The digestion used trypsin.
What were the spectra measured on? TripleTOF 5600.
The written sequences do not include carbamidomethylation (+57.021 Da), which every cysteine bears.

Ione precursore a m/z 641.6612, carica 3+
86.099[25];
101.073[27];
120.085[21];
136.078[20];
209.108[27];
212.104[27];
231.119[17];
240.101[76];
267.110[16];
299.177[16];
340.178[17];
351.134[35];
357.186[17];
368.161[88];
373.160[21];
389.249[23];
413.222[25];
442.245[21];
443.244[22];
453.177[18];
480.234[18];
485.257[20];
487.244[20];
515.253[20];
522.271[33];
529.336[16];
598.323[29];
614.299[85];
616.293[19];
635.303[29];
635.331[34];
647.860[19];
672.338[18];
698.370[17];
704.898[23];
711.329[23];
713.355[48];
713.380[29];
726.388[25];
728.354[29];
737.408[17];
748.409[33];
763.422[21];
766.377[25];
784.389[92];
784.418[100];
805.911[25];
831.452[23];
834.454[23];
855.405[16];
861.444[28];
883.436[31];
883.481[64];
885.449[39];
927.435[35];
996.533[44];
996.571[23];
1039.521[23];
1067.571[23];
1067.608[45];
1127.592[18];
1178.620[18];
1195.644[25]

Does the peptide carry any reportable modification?
The answer is yes: cyclisation to pyroglutamate on the N-terminus.

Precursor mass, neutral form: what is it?
Neutral mass = 3 × (m/z − 1.00728) = 1921.962 Da.

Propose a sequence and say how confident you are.
[-17.0265]-QQQFNVQALVAVGDHASK (prob. 0.99)

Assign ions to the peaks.
| m/z | ion |
|---|---|
| 784.389 | y8 |
| 368.161 | b3 |
| 614.299 | y6 |
| 240.101 | b2 |
| 883.481 | y9 |
| 713.355 | y7 |
| 996.533 | y10 |
| 351.134 | b3-NH3 |
| 927.435 | b8 |
| 598.323 | y12++ |
| 212.104 | a2 |
| 86.099 | imm. L/I |
| 766.377 | y8-H2O |
| 1195.644 | y12 |
| 1067.571 | y11 |
| 442.245 | y4 |
| 647.860 | y13++ |
| 1178.620 | y12-NH3 |
| 357.186 | y7++ |

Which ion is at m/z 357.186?
At m/z 357.186: y7++, corresponding to the last 7 residues (VGDHASK), charge 2+.

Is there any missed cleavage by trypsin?
No site was missed.

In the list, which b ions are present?
b2, b3 and b8.

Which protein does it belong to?
Aspartate--tRNA ligase, cytoplasmic (DARS1, P14868), residues 82 to 99.